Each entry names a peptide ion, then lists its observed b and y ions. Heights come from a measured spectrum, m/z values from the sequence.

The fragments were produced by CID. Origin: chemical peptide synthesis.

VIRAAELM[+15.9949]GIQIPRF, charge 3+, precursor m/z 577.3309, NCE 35
322.1874 | 9 [y(2)]; 330.6950 | 5 [y(5)²⁺]; 369.2609 | 3 [b(3)]; 377.2345 | 2 [b(7)²⁺]; 387.2371 | 3 [y(6)²⁺]; 415.7478 | 4 [y(7)²⁺]; 419.2401 | 60 [y(3)]; 450.7522 | 29 [b(8)²⁺];
479.2629 | 29 [b(9)²⁺]; 489.2655 | 10 [y(8)²⁺]; 511.3351 | 4 [b(5)]; 532.3242 | 30 [y(4)]; 535.8050 | 98 [b(10)²⁺]; 545.8075 | 11 [y(9)²⁺]; 599.8343 | 31 [b(11)²⁺]; 610.3288 | 1 [y(10)²⁺];
640.3777 | 7 [b(6)]; 656.3763 | 49 [b(12)²⁺]; 660.3828 | 100 [y(5)]; 681.3659 | 2 [y(12)²⁺]; 704.9027 | 1 [b(13)²⁺]; 753.4617 | 10 [b(7)]; 759.4165 | 6 [y(13)²⁺]; 773.4669 | 4 [y(6)];
782.9532 | 11 [b(14)²⁺]; 830.4883 | 24 [y(7)]; 900.4971 | 10 [b(8)]; 957.5186 | 16 [b(9)]; 977.5237 | 2 [y(8)]; 1070.6027 | 5 [b(10)]

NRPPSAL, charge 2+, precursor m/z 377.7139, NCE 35
132.1019 | 30 [y(1)]; 203.1390 | 19 [y(2)]; 271.1513 | 55 [b(2)]; 312.1666 | 26 [b(6)²⁺]; 320.6925 | 4 [y(6)²⁺]; 368.2041 | 89 [b(3)]; 387.2238 | 2 [y(4)]; 484.2766 | 72 [y(5)];
552.2889 | 29 [b(5)]; 623.3260 | 100 [b(6)]; 640.3777 | 1 [y(6)]

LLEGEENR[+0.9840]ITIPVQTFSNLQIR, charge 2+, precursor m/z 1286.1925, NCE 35
643.3886 | 1 [y(5)]; 730.4206 | 3 [y(6)]; 877.4890 | 1 [y(7)]; 978.5367 | 3 [y(8)]; 1022.0233 | 1 [b(18)²⁺]; 1055.5367 | 4 [b(9)]; 1106.5953 | 7 [y(9)]; 1156.5845 | 3 [b(10)];
1173.1084 | 2 [y(20)²⁺]; 1269.6685 | 17 [b(11)]; 1302.7164 | 100 [y(11)]; 1415.8005 | 7 [y(12)]; 1516.8481 | 15 [y(13)]; 1629.9323 | 4 [y(14)]; 1901.0603 | 1 [y(16)]

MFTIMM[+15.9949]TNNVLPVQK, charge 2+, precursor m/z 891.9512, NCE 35
275.1714 | 4 [y(2)]; 374.2398 | 2 [y(3)]; 380.1638 | 2 [b(3)]; 471.2926 | 100 [y(4)]; 493.2479 | 1 [b(4)]; 584.3766 | 28 [y(5)]; 624.2884 | 1 [b(5)]; 645.8309 | 3 [y(11)²⁺];
683.4450 | 5 [y(6)]; 702.3729 | 2 [y(12)²⁺]; 752.8967 | 11 [y(13)²⁺]; 771.3238 | 10 [b(6)]; 797.4880 | 5 [y(7)]; 826.4310 | 4 [y(14)²⁺]; 872.3715 | 5 [b(7)]; 911.5309 | 6 [y(8)];
986.4144 | 2 [b(8)]; 1012.5786 | 8 [y(9)]; 1100.4573 | 3 [b(9)]; 1159.6140 | 9 [y(10)]; 1199.5258 | 29 [b(10)]; 1290.6544 | 12 [y(11)]; 1312.6099 | 82 [b(11)]; 1403.7385 | 3 [y(12)];
1409.6626 | 1 [b(12)]; 1504.7863 | 1 [y(13)]; 1508.7310 | 8 [b(13)]; 1636.7896 | 7 [b(14)]

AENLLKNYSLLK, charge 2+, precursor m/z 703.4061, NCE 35
201.0870 | 2 [b(2)]; 260.1969 | 10 [y(2)]; 315.1299 | 19 [b(3)]; 373.2809 | 12 [y(3)]; 428.2140 | 22 [b(4)]; 460.3130 | 36 [y(4)]; 473.7533 | 3 [b(8)²⁺]; 489.8028 | 4 [y(8)²⁺];
517.2693 | 2 [b(9)²⁺]; 541.2980 | 23 [b(5)]; 546.3448 | 9 [y(9)²⁺]; 603.3663 | 66 [y(10)²⁺]; 623.3763 | 81 [y(5)]; 630.3533 | 4 [b(11)²⁺]; 667.8876 | 8 [y(11)²⁺]; 669.3930 | 6 [b(6)];
783.4359 | 29 [b(7)]; 865.5142 | 100 [y(7)]; 946.4993 | 20 [b(8)]; 978.5983 | 77 [y(8)]; 1033.5312 | 10 [b(9)]; 1091.6823 | 16 [y(9)]; 1146.6154 | 13 [b(10)]; 1205.7252 | 9 [y(10)];
1259.6995 | 25 [b(11)]